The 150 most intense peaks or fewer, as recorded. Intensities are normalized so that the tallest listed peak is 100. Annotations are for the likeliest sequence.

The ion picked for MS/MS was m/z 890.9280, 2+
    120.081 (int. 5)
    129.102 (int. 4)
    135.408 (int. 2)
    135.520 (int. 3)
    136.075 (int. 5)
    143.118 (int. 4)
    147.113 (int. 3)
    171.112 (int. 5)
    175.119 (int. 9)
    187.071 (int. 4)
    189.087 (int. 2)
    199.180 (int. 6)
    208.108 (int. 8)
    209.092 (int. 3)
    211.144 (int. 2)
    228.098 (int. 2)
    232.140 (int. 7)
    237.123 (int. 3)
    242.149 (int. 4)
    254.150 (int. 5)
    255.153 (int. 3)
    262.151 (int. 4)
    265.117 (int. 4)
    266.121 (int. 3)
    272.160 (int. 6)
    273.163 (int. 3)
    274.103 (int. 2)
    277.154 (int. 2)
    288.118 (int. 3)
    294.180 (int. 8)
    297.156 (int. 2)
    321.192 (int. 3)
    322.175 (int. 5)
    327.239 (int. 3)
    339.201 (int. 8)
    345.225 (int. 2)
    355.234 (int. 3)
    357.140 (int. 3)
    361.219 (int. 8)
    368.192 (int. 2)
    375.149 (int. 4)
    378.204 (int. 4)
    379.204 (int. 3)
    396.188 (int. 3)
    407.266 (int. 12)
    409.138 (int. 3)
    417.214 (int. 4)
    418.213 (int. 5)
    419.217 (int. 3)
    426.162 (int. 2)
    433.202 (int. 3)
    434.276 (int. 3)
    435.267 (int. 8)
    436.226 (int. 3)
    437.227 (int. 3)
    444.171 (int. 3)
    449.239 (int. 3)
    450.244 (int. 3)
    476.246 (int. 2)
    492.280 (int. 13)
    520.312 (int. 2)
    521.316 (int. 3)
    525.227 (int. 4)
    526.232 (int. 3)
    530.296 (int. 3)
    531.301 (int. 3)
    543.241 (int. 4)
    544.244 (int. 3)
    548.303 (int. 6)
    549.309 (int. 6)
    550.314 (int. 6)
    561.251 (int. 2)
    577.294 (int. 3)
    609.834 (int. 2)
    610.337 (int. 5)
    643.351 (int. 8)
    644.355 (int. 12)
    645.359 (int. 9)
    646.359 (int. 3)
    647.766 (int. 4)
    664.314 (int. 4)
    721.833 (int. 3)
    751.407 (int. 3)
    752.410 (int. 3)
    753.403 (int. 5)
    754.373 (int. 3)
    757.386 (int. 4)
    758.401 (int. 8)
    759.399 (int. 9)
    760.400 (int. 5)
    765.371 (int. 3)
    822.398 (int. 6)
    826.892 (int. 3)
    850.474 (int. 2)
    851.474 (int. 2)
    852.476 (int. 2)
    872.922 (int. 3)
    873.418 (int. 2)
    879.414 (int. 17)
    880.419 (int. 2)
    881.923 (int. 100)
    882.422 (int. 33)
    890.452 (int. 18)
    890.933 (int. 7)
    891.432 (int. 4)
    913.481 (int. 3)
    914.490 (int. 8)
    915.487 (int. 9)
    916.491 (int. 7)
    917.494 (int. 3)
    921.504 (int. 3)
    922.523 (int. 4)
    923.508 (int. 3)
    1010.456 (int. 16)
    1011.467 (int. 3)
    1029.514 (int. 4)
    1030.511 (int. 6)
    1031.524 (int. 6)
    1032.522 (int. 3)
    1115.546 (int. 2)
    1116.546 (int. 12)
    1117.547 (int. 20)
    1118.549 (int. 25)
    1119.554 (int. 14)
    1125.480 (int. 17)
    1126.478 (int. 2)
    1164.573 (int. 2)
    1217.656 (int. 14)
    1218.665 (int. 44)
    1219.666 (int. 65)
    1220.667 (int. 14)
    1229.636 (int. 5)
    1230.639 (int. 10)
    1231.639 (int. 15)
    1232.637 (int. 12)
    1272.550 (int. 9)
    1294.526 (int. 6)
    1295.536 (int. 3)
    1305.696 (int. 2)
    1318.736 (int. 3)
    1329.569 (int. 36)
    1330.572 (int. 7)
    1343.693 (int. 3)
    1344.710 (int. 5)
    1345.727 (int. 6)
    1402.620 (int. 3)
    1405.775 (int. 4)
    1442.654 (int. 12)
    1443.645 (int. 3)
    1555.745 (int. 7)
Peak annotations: 175.119 y1, 262.151 y2, 361.219 y3, 476.246 y4, 577.294 y5, 765.371 y7, 822.398 y8, 879.414 y9, 1010.456 y10, 1125.480 y11, 1272.550 y12, 1329.569 y13, 1442.654 y14, 721.833 y14²⁺, 1555.745 y15, 826.892 y16²⁺, 339.201 b3, 1117.547 b11, 208.108 b2-H2O, 209.092 b2-NH3, 321.192 b3-H2O, 322.175 b3-NH3, 434.276 b4-H2O, 492.280 b5-NH3, 754.373 b7-NH3, 1402.620 b14-H2O, 881.923 precursor-H2O²⁺, 890.933 precursor²⁺, 143.118 int IG-CO, 171.112 int IG, 189.087 int TS, 211.144 int PI, 120.081 immonium F, 880.419 y9+i, 882.422 precursor-H2O²⁺+i, 891.432 precursor²⁺+i, 1011.467 y10+i, 1118.549 b11+i, 1119.554 b11+2i, 1126.478 y11+i, 1330.572 y13+i
Leading candidate: QPIIGFDMGGTSTDVSR
Confidence: secure, 99%
Next best: none close
Modified residues: none | Elemental formula: C75H121N21O27S | Intensity explained: 42% | Bond coverage: 16 of 16 | Source protein: 5-oxoprolinase (AXG93_4666s1210, A0A176W262) | Residues: 319-335 | Organism: Marchantia polymorpha | Observed mass: 1779.841 Da | Residues the ladder does not order: none

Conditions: Sample source (organism): Marchantia polymorpha. Sample details: run type: fraction series; material: thallus with rhizoids; pooled conditions: Tak-1, Tak-2, Mpfer-1, Mpmri-1; extract: strong cation exchange fractionation; fraction: SCX fraction 6. The peptides come from proteins digested with trypsin. Fragmentation was carried out by HCD, with Q Exactive Plus as the instrument.